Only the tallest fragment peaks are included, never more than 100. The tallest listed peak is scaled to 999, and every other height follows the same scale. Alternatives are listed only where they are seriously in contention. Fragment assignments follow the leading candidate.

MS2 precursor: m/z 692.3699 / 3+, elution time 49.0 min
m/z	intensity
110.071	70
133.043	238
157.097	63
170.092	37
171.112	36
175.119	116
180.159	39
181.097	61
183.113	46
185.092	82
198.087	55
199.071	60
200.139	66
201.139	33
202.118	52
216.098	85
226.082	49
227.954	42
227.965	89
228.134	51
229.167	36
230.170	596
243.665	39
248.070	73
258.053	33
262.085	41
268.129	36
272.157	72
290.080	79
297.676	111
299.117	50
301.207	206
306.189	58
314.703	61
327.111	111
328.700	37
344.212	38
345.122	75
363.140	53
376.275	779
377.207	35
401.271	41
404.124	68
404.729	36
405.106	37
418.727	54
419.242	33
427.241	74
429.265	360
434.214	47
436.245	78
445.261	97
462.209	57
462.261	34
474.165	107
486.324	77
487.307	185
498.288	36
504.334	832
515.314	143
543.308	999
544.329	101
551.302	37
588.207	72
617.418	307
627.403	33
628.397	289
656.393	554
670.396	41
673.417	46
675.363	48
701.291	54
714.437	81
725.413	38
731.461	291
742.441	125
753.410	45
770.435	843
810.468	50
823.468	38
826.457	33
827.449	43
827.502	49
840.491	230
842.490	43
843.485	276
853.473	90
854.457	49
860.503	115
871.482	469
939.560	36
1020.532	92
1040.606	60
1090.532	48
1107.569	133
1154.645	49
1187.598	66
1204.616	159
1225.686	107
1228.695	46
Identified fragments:
mz,ion
376.275,y1 +K[TMT6plex]
504.334,y2 +Q
617.418,y3 +L
731.461,y4 +N
860.503,y5 +E
1020.532,y6 +C[Carbamidomethyl]
1107.569,y7 +S
1204.616,y8 +P
301.207,b1 +[TMT6plex]-A
429.265,b2 +Q
543.308,b3 +N
656.393,b4 +I
770.435,b5 +N
871.482,b6 +T
486.324,y2-18
487.307,y2-17
714.437,y4-17
842.490,y5-18
843.485,y5-17
1090.532,y7-17
1187.598,y8-17
753.410,b5-17
853.473,b6-18
854.457,b6-17
401.271,a2
515.314,a3
628.397,a4
742.441,a5
157.097,PS-28 internal
185.092,PS internal
198.087,NT-18 internal
200.139,NI-28 internal
216.098,NT internal
228.134,NI internal
248.070,SC[Carbamidomethyl] internal
262.085,C[Carbamidomethyl]E-28 internal
290.080,C[Carbamidomethyl]E internal
327.111,PSC[Carbamidomethyl]-18 internal
345.122,PSC[Carbamidomethyl] internal
404.124,C[Carbamidomethyl]EN internal
474.165,PSC[Carbamidomethyl]E internal
588.207,PSC[Carbamidomethyl]EN internal
701.291,PSC[Carbamidomethyl]ENL internal
133.043,immonium C(cam)
230.170,whole tag
Match: [TMT6plex]-AQNINTPSC[Carbamidomethyl]ENLQK[TMT6plex]
Posterior probability: 0.99
Modifications: a TMT 6/10/11-plex tag on the N-terminus, carbamidomethylation on C9 and a TMT 6/10/11-plex tag on K14 | Chemical formula: C81[13C]8H149N23[15N]2O29S | Share of listed intensity explained: 76% | Cleavages seen: 13 of 13 | From protein: RH07106p (Dmel\CG3061, Q9VFP0) | Protein's organism: Drosophila melanogaster | Order not fixed by the main ion series: none

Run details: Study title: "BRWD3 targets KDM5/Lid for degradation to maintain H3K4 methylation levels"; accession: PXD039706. Sample species: Drosophila melanogaster. Sample conditions: material: embryos; time: 18-24 h after egg laying; extract: anti-HA immunoprecipitation; mixed conditions: BRWD3-HA IP and Oregon-R control IP, 3 replicates each. Proteins were subjected to digestion with trypsin. The mass spectrometer used was Orbitrap Fusion, with HCD as the fragmentation method.